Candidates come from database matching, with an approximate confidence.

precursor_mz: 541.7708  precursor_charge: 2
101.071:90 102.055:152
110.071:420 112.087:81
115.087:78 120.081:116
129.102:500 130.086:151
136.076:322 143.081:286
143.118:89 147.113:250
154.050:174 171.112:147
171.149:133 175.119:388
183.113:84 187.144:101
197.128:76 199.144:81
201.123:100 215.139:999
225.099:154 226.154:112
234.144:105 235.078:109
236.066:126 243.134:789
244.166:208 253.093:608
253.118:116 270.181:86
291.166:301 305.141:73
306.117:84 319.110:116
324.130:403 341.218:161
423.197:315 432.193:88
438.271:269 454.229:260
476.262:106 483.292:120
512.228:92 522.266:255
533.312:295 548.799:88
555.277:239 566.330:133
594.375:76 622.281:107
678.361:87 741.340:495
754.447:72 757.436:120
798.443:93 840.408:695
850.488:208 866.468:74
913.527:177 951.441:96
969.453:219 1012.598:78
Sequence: IEVGETYGSK
P(correct): 0.99
Modifications: none
Calculated monoisotopic mass: 1081.5292 Da
Mass error: -1.9 ppm
Backbone bonds with an ion: 8 of 9
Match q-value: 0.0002
Taxon: Drosophila melanogaster
Precursor neutral mass: 1081.527 Da
Peaks accounted for: {"102.055": "imm(E)", "129.102": "y1-18", "130.086": "y1-17", "136.076": "imm(Y)", "147.113": "y1", "215.139": "a2", "234.144": "y2", "243.134": "b2", "291.166": "y3", "454.229": "y4", "555.277": "y5", "741.340": "y7", "840.408": "y8", "951.441": "y9-18", "969.453": "y9"}

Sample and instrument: Sample: Drosophila melanogaster. The sample was digested using trypsin. These are HCD spectra acquired on Q Exactive.